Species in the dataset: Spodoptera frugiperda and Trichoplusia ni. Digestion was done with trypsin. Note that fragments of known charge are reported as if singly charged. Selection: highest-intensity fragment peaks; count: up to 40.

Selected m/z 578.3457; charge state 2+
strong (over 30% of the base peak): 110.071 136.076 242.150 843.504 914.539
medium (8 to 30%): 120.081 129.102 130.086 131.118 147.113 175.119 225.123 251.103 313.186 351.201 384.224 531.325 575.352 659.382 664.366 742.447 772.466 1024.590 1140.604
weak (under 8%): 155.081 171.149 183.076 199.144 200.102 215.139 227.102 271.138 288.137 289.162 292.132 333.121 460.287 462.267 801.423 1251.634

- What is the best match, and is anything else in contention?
  IQAALQATLAR
Confidence in the match: 99%

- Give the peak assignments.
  {"y1": 175.119, "int QA": 200.102, "int TL": 215.139, "b2-NH3": 225.123, "b2": 242.150, "int QAA": 271.138, "b3": 313.186, "b4": 384.224, "y4": 460.287, "y5": 531.325, "y6": 659.382, "y7": 772.466, "y8": 843.504, "y9": 914.539, "y10-H2O": 1024.590}

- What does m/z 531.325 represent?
  The peak at m/z 531.325 comes from y5, that is, the last 5 residues (ATLAR), charge 1+.